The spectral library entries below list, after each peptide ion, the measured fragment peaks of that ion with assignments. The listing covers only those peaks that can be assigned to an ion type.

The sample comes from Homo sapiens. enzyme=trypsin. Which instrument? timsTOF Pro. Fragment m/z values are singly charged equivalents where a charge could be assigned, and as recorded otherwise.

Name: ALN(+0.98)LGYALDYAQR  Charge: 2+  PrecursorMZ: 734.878
286.1390|70 = internal N(+0.98)LG; 300.1541|297 = b3; 470.2581|169 = b5; 537.2773|417 = y4; 605.3279|75 = a6
633.3270|95 = b6; 652.3079|703 = y5; 765.3907|637 = y6; 836.4305|715 = y7; 999.4869|180 = y8
1056.5142|1000 = y9; 1169.5930|63 = y10; 1284.6357|134 = y11
Conf.: near certain, 99%

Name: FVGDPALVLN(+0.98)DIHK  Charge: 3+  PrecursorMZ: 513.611
270.1101|92 = internal GDP; 272.1239|43 = internal VGD; 284.1218|52 = internal DPA; 284.1701|208 = y2; 366.1757|38 = internal DIH
397.2576|193 = y3; 419.1893|241 = b4; 587.2880|266 = b6; 609.3036|224 = y5-H2O; 627.3092|586 = y5
672.3762|38 = a7; 700.3671|311 = b7; 722.3861|103 = y6-H2O; 740.3937|1000 = y6; 839.4664|570 = y7
952.5491|244 = y8; 1023.5948|77 = y9; 1120.6326|319 = y10
Conf.: near certain, 98%

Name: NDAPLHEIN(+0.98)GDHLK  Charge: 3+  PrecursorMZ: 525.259
348.2025|62 = internal PLH; 397.2570|177 = y3; 425.1431|51 = internal N(+0.98)GDH; 519.5885|81 = prec-NH3+++; 569.3082|45 = y5
588.8104|86 = y10++; 663.8437|72 = y12-H2O++; 666.3188|202 = y6-H2O; 684.3389|91 = y6; 721.3553|163 = y13-H2O++
797.4181|86 = y7; 926.4640|282 = y8; 1063.5117|116 = y9; 1176.6034|44 = y10; 1273.6528|1000 = y11
1344.6888|917 = y12; 1459.7179|370 = y13
Conf.: near certain, 98%

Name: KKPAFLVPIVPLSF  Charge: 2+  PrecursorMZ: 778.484
257.1965|60 = b2; 280.1640|68 = internal PLS-H2O; 298.1747|143 = internal PLS; 316.1641|54 = internal PAF; 366.2001|54 = y3
463.2558|896 = y4; 528.3171|134 = internal PAFLV; 572.3516|117 = b5; 685.4409|177 = b6; 772.4604|280 = y7
784.5093|821 = b7; 881.5613|161 = b8; 994.6418|212 = b9; 1093.7208|1000 = b10; 1190.7701|411 = b11
1303.8535|82 = b12; 1555.9636|341 = prec
Conf.: near certain, 99%

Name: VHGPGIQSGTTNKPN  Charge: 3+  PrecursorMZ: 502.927
230.1132|45 = y2; 237.1327|92 = b2; 328.6719|52 = y6-H2O++; 344.1919|51 = internal TNK; 374.1642|48 = internal QSGT
448.2303|552 = b5; 472.2491|229 = y4; 533.3201|354 = a6; 543.3036|77 = b6-H2O; 556.2728|58 = y5-NH3
561.3148|1000 = b6; 573.2993|422 = y5; 656.3323|39 = y6-H2O; 661.3749|62 = a7; 674.3492|242 = y6
689.3737|408 = b7; 695.3508|34 = y14-H2O++; 713.3559|172 = y7-H2O; 731.3711|354 = y7; 758.3920|88 = b8-H2O
776.4110|30 = b8; 800.3892|245 = y8-H2O; 801.3821|143 = y8-NH3; 805.4357|25 = a9; 816.4045|43 = b9-NH3
818.4020|595 = y8; 833.4260|44 = b9; 928.4448|101 = y9-H2O; 934.4740|13 = b10; 1017.5053|51 = b11-H2O
1252.6332|55 = y13-H2O
Conf.: near certain, 99%

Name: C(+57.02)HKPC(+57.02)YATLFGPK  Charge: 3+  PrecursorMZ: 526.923
244.1649|71 = y2; 298.0972|210 = b2; 333.1362|77 = b5-H2O++; 426.1913|684 = b3; 448.2556|572 = y4
473.5794|101 = y12+++; 557.2552|183 = b9-H2O++; 561.3405|334 = y5; 577.2943|114 = y10++; 662.3896|837 = y6
666.2427|187 = b5-NH3; 715.4245|86 = y7-H2O; 733.4269|1000 = y7; 896.4929|437 = y8; 1000.4193|186 = b8-H2O
1018.4293|104 = b8; 1039.4893|61 = y9-NH3; 1056.5161|222 = y9; 1153.5826|201 = y10; 1578.7562|574 = prec
Conf.: near certain, 99%